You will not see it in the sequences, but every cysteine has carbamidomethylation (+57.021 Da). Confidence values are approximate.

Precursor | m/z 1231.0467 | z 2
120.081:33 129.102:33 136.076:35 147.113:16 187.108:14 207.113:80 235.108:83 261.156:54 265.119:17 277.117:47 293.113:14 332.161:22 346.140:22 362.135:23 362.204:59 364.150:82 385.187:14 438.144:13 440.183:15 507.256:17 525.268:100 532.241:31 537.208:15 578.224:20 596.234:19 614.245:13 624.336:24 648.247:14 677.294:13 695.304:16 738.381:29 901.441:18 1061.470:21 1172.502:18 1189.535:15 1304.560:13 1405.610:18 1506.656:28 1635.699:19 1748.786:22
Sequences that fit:
  SFEYSVLETTDQCYNVYTNK - 99%
Calculated monoisotopic mass: 2460.0791 Da
Share of listed intensity explained: 87%
Bond coverage: 17 of 19
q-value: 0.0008
Precursor neutral mass: 2460.079 Da
Order not fixed by the main ion series: S1-F2, Y4-S5
Identified fragments: 147.113 is y1, 261.156 is y2, 362.204 is y3, 525.268 is y4, 624.336 is y5, 738.381 is y6, 901.441 is y7, 1061.470 is y8, 1189.535 is y9, 1304.560 is y10, 1405.610 is y11, 1506.656 is y12, 1635.699 is y13, 1748.786 is y14, 235.108 is b2, 364.150 is b3, 614.245 is b5, 129.102 is y1-H2O, 507.256 is y4-H2O, 1172.502 is y9-NH3, 346.140 is b3-H2O, 596.234 is b5-H2O, 695.304 is b6-H2O, 207.113 is a2, 187.108 is int(SV), 265.119 is int(YT), 277.117 is int(FE), 293.113 is int(EY), 438.144 is int(CYN), 440.183 is int(FEY), 120.081 is F immonium, 136.076 is Y immonium

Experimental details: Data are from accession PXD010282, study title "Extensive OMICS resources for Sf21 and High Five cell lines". The study covers Spodoptera frugiperda and Trichoplusia ni. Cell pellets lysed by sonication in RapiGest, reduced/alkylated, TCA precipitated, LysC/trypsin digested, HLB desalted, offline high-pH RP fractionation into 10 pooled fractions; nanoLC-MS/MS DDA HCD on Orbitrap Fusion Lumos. The sample: strain: Sf21; material: cells; extract: tryptic peptides, high pH reversed-phase prefractionated; method: MaxQuant Andromeda peak list, HCD FTMS. Proteins were digested with trypsin. Fragment peaks have been charge-reduced to 1+ wherever their charge could be determined.